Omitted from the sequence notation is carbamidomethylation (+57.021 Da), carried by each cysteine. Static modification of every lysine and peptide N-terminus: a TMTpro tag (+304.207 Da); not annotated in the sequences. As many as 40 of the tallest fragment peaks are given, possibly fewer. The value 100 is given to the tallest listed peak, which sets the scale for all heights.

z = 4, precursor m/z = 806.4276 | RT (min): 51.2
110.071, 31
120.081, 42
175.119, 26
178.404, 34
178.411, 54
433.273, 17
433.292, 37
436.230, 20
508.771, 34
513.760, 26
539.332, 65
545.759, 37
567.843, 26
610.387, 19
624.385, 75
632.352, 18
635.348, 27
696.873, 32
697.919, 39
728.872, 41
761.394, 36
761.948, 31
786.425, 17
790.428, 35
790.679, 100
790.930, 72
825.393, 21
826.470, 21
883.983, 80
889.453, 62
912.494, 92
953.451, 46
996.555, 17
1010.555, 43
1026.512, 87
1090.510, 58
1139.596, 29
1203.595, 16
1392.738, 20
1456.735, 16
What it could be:
- QKPDGIFQEDGPVIHQEM[Oxidation]IGGFR (firm, 99%)
Modified residues: oxidation on M18
Chemical formula: C131[13C]14H226N34[15N]4O42S
Monoisotopic mass: 3221.6789 Da
Precursor mass error: +0.8 ppm
Share of listed intensity explained: 87%
Protein match: Complement C3 (C3, Q2UVX4)
Species: Bos taurus
Order not fixed by the main ion series: P3-D4, P12-V13, E17-I19, G20-F22
Fragment ions:
790.679 prec-CH4SO++++ 13C
912.494 b11++
1026.512 y9-CH4SO
883.983 b10++
624.385 b6++
790.930 prec-CH4SO++++ 13C2
539.332 b4++
889.453 y8-CH4SO
1090.510 y9
953.451 y8
1010.555 b13++
120.081 Imm-F
728.872 y13++
697.919 b7++
545.759 y9++
433.292 b2++
761.394 y7-CH4SO
790.428 prec-CH4SO++++
696.873 y13-CH4SO++
110.071 Imm-H
761.948 b8++
1139.596 y10-CH4SO
567.843 b5++
513.760 y9-CH4SO++
175.119 y1
826.470 b9++
825.393 y7
436.230 y4
1392.738 y13-CH4SO
632.352 y6-CH4SO
433.273 b1
1203.595 y10
1456.735 y13

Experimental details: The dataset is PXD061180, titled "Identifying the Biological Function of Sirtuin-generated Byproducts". Origin (species): Homo sapiens. The digesting enzyme was trypsin. MS/MS on Orbitrap Fusion Lumos, fragmentation by HCD.